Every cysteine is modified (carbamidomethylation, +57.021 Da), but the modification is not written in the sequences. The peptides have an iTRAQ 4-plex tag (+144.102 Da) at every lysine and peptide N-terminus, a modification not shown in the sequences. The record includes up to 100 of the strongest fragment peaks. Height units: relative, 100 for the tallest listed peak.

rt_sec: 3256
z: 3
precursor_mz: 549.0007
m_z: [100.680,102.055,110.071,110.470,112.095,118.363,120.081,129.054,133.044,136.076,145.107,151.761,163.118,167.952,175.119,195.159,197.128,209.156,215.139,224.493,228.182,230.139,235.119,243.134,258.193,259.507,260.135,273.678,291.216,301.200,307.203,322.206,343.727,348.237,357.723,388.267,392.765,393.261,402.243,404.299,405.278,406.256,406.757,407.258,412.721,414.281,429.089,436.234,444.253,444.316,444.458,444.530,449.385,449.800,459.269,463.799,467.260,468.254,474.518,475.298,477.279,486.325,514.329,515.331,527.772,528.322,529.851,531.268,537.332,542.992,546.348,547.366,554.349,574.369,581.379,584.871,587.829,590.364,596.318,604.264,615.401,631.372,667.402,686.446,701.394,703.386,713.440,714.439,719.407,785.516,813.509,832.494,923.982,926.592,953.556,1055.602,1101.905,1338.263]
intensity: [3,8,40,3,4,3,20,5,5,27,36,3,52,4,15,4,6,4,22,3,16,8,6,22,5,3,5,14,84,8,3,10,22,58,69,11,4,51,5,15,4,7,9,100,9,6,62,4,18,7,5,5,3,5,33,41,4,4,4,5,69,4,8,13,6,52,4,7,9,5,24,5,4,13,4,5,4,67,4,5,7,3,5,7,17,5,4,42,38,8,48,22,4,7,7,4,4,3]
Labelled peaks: 102.055: Imm-E; 145.107: cleaved tag; 209.156: b1^2; 215.139: int LE-28; 230.139: y3-18^2; 243.134: int LE; 273.678: b2^2; 291.216: y1; 322.206: b3^2; 348.237: y2; 357.723: b4^2; 407.258: b5^2; 459.269: y3-18; 463.799: b6^2; 477.279: y3; 528.322: b7^2; 546.348: b2; 590.364: y4; 615.401: a3; 686.446: a4; 701.394: y5-18; 714.439: b4; 719.407: y5; 785.516: a5; 813.509: b5; 832.494: y6; 926.592: b6
Call: KEPAVLELEGK (secure, 99%)
Mods: only the fixed ones; Theoretical neutral mass: 1643.9823 Da; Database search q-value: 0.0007; From protein: Adenylyl cyclase-associated protein 1 (CAP1, Q01518); Organism: Homo sapiens

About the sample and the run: The sample analysed here came from Homo sapiens. Digested with trypsin. The instrument used was LTQ Orbitrap Velos.